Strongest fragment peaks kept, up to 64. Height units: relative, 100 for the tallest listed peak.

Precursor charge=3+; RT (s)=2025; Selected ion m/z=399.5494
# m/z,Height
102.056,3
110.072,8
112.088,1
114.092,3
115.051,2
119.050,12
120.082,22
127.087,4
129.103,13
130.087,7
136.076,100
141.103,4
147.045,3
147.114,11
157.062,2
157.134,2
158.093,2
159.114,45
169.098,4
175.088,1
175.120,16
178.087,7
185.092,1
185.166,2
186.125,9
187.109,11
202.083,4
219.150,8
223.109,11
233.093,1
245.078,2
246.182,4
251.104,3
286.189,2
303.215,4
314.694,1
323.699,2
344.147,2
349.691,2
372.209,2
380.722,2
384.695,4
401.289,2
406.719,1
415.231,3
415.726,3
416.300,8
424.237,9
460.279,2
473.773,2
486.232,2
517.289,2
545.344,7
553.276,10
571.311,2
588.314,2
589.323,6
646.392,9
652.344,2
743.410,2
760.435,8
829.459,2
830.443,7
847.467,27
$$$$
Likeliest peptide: YSVSNTELKR (99%)
Chemical formula: C51H85N15O18
Share of listed intensity explained: 65%
Backbone bonds with an ion: 9 of 9
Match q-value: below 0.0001
Organism: Candida albicans
Neutral mass: 1195.626 Da
Marked peaks:
m/z 175.120: y1
m/z 303.215: y2
m/z 416.300: y3
m/z 545.344: y4
m/z 646.392: y5
m/z 323.699: y5++
m/z 760.435: y6
m/z 380.722: y6++
m/z 847.467: y7
m/z 424.237: y7++
m/z 473.773: y8++
m/z 517.289: y9++
m/z 251.104: b2
m/z 158.093: y1-NH3
m/z 286.189: y2-NH3
m/z 314.694: y5-H2O++
m/z 743.410: y6-NH3
m/z 372.209: y6-NH3++
m/z 829.459: y7-H2O
m/z 830.443: y7-NH3
m/z 415.231: y7-H2O++
m/z 415.726: y7-NH3++
m/z 233.093: b2-H2O
m/z 223.109: a2
m/z 159.114: int(SV-CO)
m/z 169.098: int(SV-H2O)
m/z 187.109: int(SV)
m/z 202.083: int(SN)
m/z 102.056: Imm-E
m/z 112.088: Imm-R-NH3
m/z 136.076: Imm-Y

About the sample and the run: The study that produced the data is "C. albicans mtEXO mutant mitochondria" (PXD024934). Species sampled: Candida albicans. Conditions of this sample: material: isolated mitochondria; extract: FASP trypsin digest. Cleavage enzyme: trypsin. The peptide ions were fragmented by HCD; the mass spectrometer was LTQ Orbitrap Elite.